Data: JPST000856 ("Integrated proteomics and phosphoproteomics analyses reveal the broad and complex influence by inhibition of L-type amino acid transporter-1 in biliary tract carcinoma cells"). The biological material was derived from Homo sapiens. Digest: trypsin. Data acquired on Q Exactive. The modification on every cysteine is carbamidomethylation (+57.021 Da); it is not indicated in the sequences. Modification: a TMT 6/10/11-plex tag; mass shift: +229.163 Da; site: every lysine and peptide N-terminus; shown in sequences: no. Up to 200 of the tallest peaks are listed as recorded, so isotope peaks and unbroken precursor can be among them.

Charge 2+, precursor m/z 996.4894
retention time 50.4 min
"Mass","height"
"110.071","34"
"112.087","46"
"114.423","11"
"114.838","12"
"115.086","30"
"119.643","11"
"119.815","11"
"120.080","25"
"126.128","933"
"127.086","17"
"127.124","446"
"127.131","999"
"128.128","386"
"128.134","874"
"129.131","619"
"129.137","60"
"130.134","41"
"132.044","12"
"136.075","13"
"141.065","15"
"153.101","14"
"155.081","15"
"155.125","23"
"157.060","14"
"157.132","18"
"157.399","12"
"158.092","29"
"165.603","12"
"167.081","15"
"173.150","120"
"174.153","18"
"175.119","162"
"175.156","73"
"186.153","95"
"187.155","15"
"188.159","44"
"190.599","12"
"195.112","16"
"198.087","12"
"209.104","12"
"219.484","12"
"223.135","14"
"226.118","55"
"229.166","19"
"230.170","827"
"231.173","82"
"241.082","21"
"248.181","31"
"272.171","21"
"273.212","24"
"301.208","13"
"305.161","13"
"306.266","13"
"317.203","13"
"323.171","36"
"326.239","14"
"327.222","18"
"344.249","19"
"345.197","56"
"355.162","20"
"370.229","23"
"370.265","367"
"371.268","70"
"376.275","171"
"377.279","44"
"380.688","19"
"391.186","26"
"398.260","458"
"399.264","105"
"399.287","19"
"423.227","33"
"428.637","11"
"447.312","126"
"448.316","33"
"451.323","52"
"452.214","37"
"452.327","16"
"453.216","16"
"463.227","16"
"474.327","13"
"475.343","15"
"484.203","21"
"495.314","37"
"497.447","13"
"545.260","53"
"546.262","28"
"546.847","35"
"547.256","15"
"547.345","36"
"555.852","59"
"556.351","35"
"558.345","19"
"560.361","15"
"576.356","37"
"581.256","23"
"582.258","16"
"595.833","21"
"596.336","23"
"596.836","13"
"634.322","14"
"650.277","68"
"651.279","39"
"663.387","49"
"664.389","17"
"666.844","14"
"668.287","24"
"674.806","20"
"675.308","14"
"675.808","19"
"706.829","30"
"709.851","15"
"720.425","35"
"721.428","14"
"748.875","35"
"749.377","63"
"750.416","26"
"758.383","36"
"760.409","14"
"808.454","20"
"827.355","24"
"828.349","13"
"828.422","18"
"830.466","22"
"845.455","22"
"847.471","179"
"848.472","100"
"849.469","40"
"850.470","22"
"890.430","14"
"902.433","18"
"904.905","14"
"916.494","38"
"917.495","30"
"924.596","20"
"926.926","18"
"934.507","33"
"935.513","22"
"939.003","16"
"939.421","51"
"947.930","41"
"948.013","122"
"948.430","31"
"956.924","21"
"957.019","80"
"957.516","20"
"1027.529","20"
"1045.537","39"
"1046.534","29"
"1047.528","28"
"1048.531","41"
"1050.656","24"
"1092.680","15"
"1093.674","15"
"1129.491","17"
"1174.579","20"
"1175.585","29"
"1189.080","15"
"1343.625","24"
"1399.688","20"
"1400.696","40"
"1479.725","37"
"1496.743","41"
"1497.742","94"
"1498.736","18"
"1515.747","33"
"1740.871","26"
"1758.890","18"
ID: PAPPQEES(ph)PSSEAK (high, 99%)
Mods: phosphorylation on S8; Elemental formula: C77[13C]8H137N18[15N]2O32P; Error: -0.6 ppm; Explained intensity: 70%; Backbone bonds with an ion: 10 of 13; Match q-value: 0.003; Species: Homo sapiens; Neutral mass: 1990.964 Da; Residues the ladder does not order: P4-Q5, E6-S8
Fragment assignments: 126.13 -> reporter; 127.12 -> reporter; 127.13 -> reporter; 128.13 -> reporter; 128.13 -> reporter; 129.13 -> reporter; 129.14 -> reporter; 130.13 -> reporter; 230.17 -> intact tag; 231.17 -> intact tag isotope; 323.17 -> PPQ internal; 327.22 -> b(1); 355.16 -> PQE internal; 370.27 -> a(2); 371.27 -> a(2) isotope; 376.28 -> y(1); 377.28 -> y(1) isotope; 398.26 -> b(2); 399.26 -> b(2) isotope; 447.31 -> y(2); 448.32 -> y(2) isotope; 452.21 -> PPQE internal; 453.22 -> PPQE internal isotope; 484.20 -> PQEE internal; 495.31 -> b(3); 558.35 -> y(3)-H2O; 576.36 -> y(3); 581.26 -> PPQEE internal; 582.26 -> PPQEE internal isotope; 663.39 -> y(4); 664.39 -> y(4) isotope; 720.43 -> b(5); 721.43 -> b(5) isotope; 748.88 -> y(12)-H3PO4++; 749.38 -> y(12)-H3PO4++ isotope; 750.42 -> y(5); 847.47 -> y(6); 848.47 -> y(6) isotope; 849.47 -> y(6) 2nd isotope; 850.47 -> y(6) 3rd isotope; 916.49 -> y(7)-H3PO4; 917.50 -> y(7)-H3PO4 isotope; 1045.54 -> y(8)-H3PO4; 1046.53 -> y(8)-H3PO4 isotope; 1047.53 -> y(8)-H3PO4 2nd isotope; 1174.58 -> y(9)-H3PO4; 1399.69 -> y(11)-H3PO4; 1496.74 -> y(12)-H3PO4